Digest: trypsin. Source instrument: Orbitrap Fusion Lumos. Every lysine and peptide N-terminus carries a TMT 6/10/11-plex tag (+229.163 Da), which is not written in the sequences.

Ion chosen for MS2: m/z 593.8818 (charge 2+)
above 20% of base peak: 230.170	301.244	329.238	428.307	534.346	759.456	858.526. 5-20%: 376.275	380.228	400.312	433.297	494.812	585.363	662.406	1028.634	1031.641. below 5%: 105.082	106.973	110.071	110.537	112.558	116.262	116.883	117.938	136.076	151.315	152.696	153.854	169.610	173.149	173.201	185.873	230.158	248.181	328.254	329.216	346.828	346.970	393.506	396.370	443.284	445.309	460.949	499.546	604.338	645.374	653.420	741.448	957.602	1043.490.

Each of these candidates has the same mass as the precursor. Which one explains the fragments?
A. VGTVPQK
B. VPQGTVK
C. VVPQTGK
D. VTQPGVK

Answer: C, VVPQTGK. Matches (b and y ions) = 3 for A, 3 for B, 10 for C and 3 for D.

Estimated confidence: high, 99%
Fragment annotation:
- 230.170: tag ion
- 301.244: a1
- 329.238: b1
- 376.275: y1
- 380.228: y5++
- 400.312: a2
- 428.307: b2
- 433.297: y2
- 534.346: y3
- 585.363: precursor-NH3++
- 645.374: y4-NH3
- 653.420: b4
- 662.406: y4
- 741.448: y5-H2O
- 759.456: y5
- 858.526: y6